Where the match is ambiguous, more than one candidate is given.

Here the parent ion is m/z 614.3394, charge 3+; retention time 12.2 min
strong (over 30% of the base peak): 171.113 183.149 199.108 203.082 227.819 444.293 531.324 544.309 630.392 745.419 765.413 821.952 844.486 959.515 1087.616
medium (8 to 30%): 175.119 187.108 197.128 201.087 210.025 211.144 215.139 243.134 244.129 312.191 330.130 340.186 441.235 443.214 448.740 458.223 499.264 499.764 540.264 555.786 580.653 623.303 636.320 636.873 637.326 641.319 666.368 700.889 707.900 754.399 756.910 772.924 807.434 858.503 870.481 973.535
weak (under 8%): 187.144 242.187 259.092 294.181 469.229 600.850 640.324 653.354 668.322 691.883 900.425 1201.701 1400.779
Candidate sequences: {"TPLEEAIKDVDVSGVLR": 0.99}
Elemental formula: C80H137N21O28
Monoisotopic mass: 1839.9942 Da
Mass error: +1.2 ppm
Intensity explained: 75%
Protein match: Major outer membrane protein (porA, P80672)
Protein positions: 23-39
Protein's organism: Campylobacter jejuni
Observed mass: 1839.996 Da
Residues whose order the peaks leave open: E5-A6, G14-L16
Peak identities:
| m/z | ion |
|---|---|
| 531.32 | y5 |
| 745.42 | y7 |
| 959.52 | y9 |
| 630.39 | y6 |
| 765.41 | y14++ |
| 171.11 | a2 |
| 199.11 | b2 |
| 183.15 | int(PL-CO) |
| 1087.62 | y10 |
| 544.31 | y10++ |
| 821.95 | y15++ |
| 844.49 | y8 |
| 444.29 | y4 |
| 175.12 | y1 |
| 330.13 | int(EEA) |
| 580.65 | y16+++ |
| 312.19 | b3 |
| 700.89 | y13++ |
| 211.14 | int(PL) |
| 870.48 | y16++ |
| 641.32 | b6 |
| 187.11 | int(VS) |
| 623.30 | b6-H2O |
| 443.21 | int(LEEA) |
| 243.13 | int(LE) |
| 244.13 | int(KD) |
| 340.19 | int(PLE) |
| 441.24 | b4 |
| 215.14 | int(LE-CO) |
| 540.26 | int(PLEEA) |
| 754.40 | b7 |
| 458.22 | int(KDVD) |
| 201.09 | int(EA) |
| 499.26 | b9++ |
| 259.09 | int(EE) |
| 242.19 | int(IK) |
| 691.88 | y13-H2O++ |
| 294.18 | b3-H2O |
| 600.85 | y11++ |
| 653.35 | int(PLEEAI) |
| 469.23 | int(PLEE) |
| 1400.78 | y13 |

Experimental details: Species of origin: Campylobacter jejuni. Colonies lysed in urea or SDS loading buffer with heat, short SDS-PAGE stacking into one band, in-gel trypsin digestion, desalting; nanoLC C18 20-min gradient, Orbitrap Exploris 240 positive mode DDA. Sample conditions: material: bacterial colonies isolated from retail chicken meat; medium: selective agar, microaerobic, 37 °C; extract: whole-cell lysate, in-gel trypsin digest. The peptides result from digestion with trypsin. Note that the instrument was Orbitrap Exploris 240.